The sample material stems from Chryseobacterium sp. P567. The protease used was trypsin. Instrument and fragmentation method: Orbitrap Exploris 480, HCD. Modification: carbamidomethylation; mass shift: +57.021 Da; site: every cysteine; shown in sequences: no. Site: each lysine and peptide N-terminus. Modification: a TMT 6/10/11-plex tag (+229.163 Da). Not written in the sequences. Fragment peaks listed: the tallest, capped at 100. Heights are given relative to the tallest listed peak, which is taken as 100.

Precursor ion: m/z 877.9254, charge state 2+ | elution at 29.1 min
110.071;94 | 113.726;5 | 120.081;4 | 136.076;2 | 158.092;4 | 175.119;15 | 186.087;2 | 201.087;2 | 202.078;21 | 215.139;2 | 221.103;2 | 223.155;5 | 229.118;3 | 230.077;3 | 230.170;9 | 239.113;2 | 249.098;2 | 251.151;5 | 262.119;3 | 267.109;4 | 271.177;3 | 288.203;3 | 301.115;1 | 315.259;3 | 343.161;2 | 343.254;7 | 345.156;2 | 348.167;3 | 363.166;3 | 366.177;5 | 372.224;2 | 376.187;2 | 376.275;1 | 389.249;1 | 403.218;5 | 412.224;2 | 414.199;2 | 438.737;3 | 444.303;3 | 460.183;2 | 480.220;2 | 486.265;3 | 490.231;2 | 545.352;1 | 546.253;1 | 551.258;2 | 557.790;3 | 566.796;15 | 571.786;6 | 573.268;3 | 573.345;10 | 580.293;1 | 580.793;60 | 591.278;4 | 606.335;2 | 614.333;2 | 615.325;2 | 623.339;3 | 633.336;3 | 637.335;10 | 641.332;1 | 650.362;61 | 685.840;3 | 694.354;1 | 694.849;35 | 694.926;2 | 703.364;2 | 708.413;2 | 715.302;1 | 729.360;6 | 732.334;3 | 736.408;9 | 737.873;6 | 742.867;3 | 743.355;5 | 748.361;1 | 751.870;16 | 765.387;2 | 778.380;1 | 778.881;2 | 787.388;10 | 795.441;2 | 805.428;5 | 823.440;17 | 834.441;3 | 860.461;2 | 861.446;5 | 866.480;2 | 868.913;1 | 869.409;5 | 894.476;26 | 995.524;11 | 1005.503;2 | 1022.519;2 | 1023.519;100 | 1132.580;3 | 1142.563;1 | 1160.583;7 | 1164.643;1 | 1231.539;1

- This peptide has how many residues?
  Residue count: 13.

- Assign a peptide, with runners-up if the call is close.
  LTEYSAEHIDNAY
Confidence in the match: confident, 99%

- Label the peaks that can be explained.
  110.071,immonium H
136.076,immonium Y
158.092,int(NA-CO)
186.087,int(NA)
201.087,int(AE)
223.155,int(HI-CO)
229.118,int(ID)
230.077,int(DN)
230.170,whole tag
239.113,int(EH-CO)
249.098,int(EH-H2O)
251.151,int(HI)
267.109,int(EH)
301.115,int(DNA)
315.259,a1+
343.161,int(IDN)
343.254,b1+
366.177,int(HID)
414.199,int(IDNA)
444.303,b2+
480.220,int(HIDN)
545.352,a3+
571.786,b8-H2O++
573.345,b3+
580.793,b8++
637.335,b9++
685.840,b10-H2O++
694.849,b10++
708.413,a4+
715.302,y6-NH3+
732.334,y6+
736.408,b4+
742.867,b11-H2O++
743.355,b11-NH3++
751.870,b11++
778.380,b12-H2O++
778.881,b12-NH3++
787.388,b12++
795.441,a5+
805.428,b5-H2O+
823.440,b5+
866.480,a6+
868.913,parent-H2O++
869.409,parent-NH3++
894.476,b6+
995.524,a7+
1005.503,b7-H2O+
1023.519,b7+
1132.580,a8+
1142.563,b8-H2O+
1160.583,b8+

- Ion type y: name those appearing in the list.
  y6.

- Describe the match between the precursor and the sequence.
  0.0 ppm, based on a calculated m/z of 877.9254.